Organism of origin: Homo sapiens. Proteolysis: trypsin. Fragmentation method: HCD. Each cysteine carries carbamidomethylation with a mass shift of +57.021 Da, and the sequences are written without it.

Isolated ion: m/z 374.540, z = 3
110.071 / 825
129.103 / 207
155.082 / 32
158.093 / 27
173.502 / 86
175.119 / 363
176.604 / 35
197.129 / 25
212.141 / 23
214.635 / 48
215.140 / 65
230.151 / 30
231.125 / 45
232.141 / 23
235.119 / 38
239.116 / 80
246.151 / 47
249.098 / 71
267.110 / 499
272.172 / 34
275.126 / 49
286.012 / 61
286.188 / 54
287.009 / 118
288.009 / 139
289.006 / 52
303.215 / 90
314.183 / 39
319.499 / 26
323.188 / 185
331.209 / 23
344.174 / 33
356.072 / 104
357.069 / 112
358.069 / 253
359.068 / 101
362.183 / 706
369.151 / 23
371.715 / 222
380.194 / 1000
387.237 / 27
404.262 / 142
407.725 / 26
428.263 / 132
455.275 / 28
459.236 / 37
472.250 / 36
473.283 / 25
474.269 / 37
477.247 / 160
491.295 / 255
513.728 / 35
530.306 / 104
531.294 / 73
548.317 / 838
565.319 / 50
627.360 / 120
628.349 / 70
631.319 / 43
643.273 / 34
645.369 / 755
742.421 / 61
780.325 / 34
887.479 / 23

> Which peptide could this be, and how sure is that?
  HELPPGSTKR [confident]

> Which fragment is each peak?
175.119 = y1 +R, 303.215 = y2 +K, 404.262 = y3 +T, 491.295 = y4 +S, 246.151 = y4²⁺, 548.317 = y5 +G, 645.369 = y6 +P, 323.188 = y6²⁺, 742.421 = y7 +P, 371.715 = y7²⁺, 267.110 = b2 +HE, 380.194 = b3 +L, 477.247 = b4 +P, 631.319 = b6 +PG, 158.093 = y1-NH3, 286.188 = y2-NH3, 387.237 = y3-NH3, 473.283 = y4-H2O, 474.269 = y4-NH3, 530.306 = y5-H2O, 531.294 = y5-NH3, 627.360 = y6-H2O, 628.349 = y6-NH3, 314.183 = y6-H2O²⁺, 249.098 = b2-H2O, 362.183 = b3-H2O, 459.236 = b4-H2O, 239.116 = a2, 155.082 = PG internal, 212.141 = TK-H2O internal, 230.151 = TK internal, 110.071 = imm. H